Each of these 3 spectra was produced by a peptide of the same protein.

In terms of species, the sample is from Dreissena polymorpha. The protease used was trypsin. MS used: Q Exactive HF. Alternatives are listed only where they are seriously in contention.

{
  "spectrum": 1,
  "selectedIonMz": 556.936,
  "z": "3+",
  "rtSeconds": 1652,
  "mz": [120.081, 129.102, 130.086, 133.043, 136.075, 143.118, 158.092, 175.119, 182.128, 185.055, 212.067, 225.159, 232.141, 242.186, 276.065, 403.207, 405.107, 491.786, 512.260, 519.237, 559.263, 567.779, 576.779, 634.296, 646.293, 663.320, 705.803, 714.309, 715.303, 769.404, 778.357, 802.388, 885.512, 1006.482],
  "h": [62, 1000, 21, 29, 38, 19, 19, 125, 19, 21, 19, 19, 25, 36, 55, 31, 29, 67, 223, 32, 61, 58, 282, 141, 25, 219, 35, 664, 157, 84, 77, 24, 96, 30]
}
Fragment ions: 175.119 y1 +R; 403.207 y3 +NN; 663.320 y5 +PY; 512.260 y8²⁺ +GFR; 576.779 y9²⁺ +E; 634.296 y10²⁺ +D; 714.309 y11²⁺ +C[Carbamidomethyl]; 778.357 y12²⁺ +K; 519.237 y12³⁺; 242.186 b2 +LK; 646.293 b5 +C[Carbamidomethyl]DE; 1006.482 b8 +GFR; 158.092 y1-NH3; 802.388 y6-NH3; 567.779 y9-H2O²⁺; 705.803 y11-NH3²⁺; 225.159 b2-NH3; 276.065 int(C[Carbamidomethyl]D); 405.107 int(C[Carbamidomethyl]DE); 120.081 immonium F; 133.043 immonium C(cam); 136.075 immonium Y
Candidates:
- LKC[Carbamidomethyl]DEGFRPYNNR | confident, 99%

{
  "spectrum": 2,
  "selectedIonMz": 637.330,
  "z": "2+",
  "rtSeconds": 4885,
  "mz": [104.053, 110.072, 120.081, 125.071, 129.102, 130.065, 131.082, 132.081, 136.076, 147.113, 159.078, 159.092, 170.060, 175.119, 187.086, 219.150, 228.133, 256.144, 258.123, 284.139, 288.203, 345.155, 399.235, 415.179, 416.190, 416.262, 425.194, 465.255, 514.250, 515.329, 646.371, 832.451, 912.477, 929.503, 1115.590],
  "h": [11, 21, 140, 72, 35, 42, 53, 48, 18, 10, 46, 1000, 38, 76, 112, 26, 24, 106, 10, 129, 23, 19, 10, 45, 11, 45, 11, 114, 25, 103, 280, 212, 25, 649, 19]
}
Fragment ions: 175.119 y1 +R; 288.203 y2 +L; 416.262 y3 +Q; 515.329 y4 +V; 646.371 y5 +M; 832.451 y6 +W; 929.503 y7 +P; 465.255 y7²⁺; 1115.590 y8 +W; 159.078 b2 +SA; 345.155 b3 +W; 399.235 y3-NH3; 912.477 y7-NH3; 131.082 a2; 228.133 int(VQ); 256.144 int(WP-CO); 258.123 int(AW); 284.139 int(WP); 415.179 int(PWM); 514.250 int(PWMV); 104.053 immonium M; 159.092 immonium W
Candidates:
- SAWPWMVQLR | confident, 99%

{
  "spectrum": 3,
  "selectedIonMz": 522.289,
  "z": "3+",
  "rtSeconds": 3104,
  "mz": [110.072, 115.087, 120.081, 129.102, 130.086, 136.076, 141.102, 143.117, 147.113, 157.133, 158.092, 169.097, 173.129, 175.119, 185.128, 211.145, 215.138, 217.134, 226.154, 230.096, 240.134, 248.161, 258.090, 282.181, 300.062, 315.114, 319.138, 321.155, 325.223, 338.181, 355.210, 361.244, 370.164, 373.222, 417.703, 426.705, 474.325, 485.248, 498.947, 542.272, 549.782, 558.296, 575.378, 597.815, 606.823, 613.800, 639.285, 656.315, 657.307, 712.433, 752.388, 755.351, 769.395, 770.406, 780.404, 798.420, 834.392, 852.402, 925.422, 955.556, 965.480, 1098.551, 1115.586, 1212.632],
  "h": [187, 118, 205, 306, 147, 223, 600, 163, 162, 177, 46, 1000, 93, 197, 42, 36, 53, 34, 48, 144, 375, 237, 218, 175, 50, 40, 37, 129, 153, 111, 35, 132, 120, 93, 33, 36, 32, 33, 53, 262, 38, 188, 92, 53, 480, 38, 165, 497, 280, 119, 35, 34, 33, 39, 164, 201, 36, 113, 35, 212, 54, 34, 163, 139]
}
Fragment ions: 147.113 y1 +K; 248.161 y2 +T; 361.244 y3 +L; 474.325 y4 +I; 575.378 y5 +T; 712.433 y6 +H; 955.556 y9 +GSV; 1115.586 y10 +C[Carbamidomethyl]; 558.296 y10²⁺; 1212.632 y11 +P; 606.823 y11²⁺; 169.097 b2 +AP; 240.134 b3 +A; 129.102 y1-H2O; 130.086 y1-NH3; 1098.551 y10-NH3; 549.782 y10-NH3²⁺; 597.815 y11-H2O²⁺; 141.102 a2; 157.133 int(AL-CO); 185.128 int(AL); 211.145 int(LP); 215.138 int(TI); 230.096 int(PC[Carbamidomethyl]-CO); 258.090 int(PC[Carbamidomethyl]); 282.181 int(PAL); 315.114 int(PC[Carbamidomethyl]G); 110.072 immonium H
Candidates:
- APALPC[Carbamidomethyl]GSVHTILTK | confident, 99%
Probably co-isolated: KPFPPGSSINGFYR [z=3] - 175.119 y1; 226.154 b2; 338.181 y2; 373.222 b3; 485.248 y3; 542.272 y4; 656.315 y5; 769.395 y6

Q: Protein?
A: C3/C5 convertase (DPMN_149288, A0A9D4FB33).

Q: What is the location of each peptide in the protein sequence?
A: LKCDEGFRPYNNR (47-59), APALPCGSVHTILTK (452-466), SAWPWMVQLR (481-490).

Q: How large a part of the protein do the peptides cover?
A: Residues covered: 38; residues in the protein: 758; coverage: 5%.